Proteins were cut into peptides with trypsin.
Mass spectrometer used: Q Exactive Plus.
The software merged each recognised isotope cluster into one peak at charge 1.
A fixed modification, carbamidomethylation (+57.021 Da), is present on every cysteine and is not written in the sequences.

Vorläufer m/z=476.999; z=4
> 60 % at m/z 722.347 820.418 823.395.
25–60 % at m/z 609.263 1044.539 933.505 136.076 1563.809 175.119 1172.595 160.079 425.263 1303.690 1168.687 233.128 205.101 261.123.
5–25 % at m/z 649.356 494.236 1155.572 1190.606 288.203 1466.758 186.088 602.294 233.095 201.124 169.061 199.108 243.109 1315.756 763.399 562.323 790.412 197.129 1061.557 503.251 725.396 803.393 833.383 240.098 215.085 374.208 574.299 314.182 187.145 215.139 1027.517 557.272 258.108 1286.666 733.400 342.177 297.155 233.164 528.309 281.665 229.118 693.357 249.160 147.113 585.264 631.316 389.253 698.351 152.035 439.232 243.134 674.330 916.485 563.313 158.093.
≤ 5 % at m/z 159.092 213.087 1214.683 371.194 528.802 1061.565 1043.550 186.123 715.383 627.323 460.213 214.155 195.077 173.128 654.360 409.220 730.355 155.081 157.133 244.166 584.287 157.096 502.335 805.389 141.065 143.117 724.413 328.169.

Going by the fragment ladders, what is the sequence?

The 4+ precursor ion, m/z 476.999, has neutral mass 1903.967 Da.

y ladder from the C-terminus, baseline water + proton = 19.018:
y1 175.119: +156.101 = R
y2 288.203: +113.084 = L/I
y3 425.263: +137.060 = H
y4 562.323: +137.060 = H
y5 649.356: +87.033 = S
y6 763.399: +114.043 = N
y7 820.418: +57.019 = G
y8 933.505: +113.087 = L/I
y9 1061.557: +128.052 = Q
y10 1190.606: +129.049 = E
y11 1303.690: +113.084 = L/I
y12 1466.758: +163.068 = Y
y13 1563.809: +97.051 = P
Final y -> MH+: 341.17 = an open gap

b-ion series, N-terminus onward, starting at 1.007 (a proton):
b2 186.088: +185.081 = a gap (could be A + N, or G + Q, in either order)
b3 243.109: +57.021 = G
b4 342.177: +99.068 = V
b5 439.232: +97.055 = P
b6 602.294: +163.062 = Y
b7 715.383: +113.089 = L/I

That gives <gap 185.081>GVPYLEQLGNSHHLR; these steps do not settle the rest. L = Leu or Ile.

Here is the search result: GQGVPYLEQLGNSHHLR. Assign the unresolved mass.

185.081 Da is GQ, whose residues add up to 185.080.
The whole peptide comes to 1903.965 Da, against 1903.967 measured.

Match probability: 0.99
Interpreted peaks:
175.119 y1
288.203 y2
425.263 y3
562.323 y4
281.665 y4^2
649.356 y5
763.399 y6
820.418 y7
933.505 y8
1061.557 y9
1190.606 y10
1303.690 y11
1466.758 y12
1563.809 y13
186.088 b2
243.109 b3
342.177 b4
439.232 b5
602.294 b6
715.383 b7
803.393 y7-NH3
916.485 y8-NH3
1043.550 y9-H2O
1044.539 y9-NH3
1172.595 y10-H2O
1286.666 y11-NH3
169.061 b2-NH3
584.287 b6-H2O
585.264 b6-NH3
698.351 b7-NH3
158.093 a2
314.182 a4
574.299 a6
157.096 int(GV)
197.129 int(VP)
215.139 int(LE-CO)
233.128 int(PY-CO)
240.098 int(EQ-H2O)
243.134 int(LE)
258.108 int(EQ)
261.123 int(PY)
371.194 int(LEQ)
374.208 int(PYL)
503.251 int(PYLE)
631.316 int(PYLEQ)
136.076 imm(Y)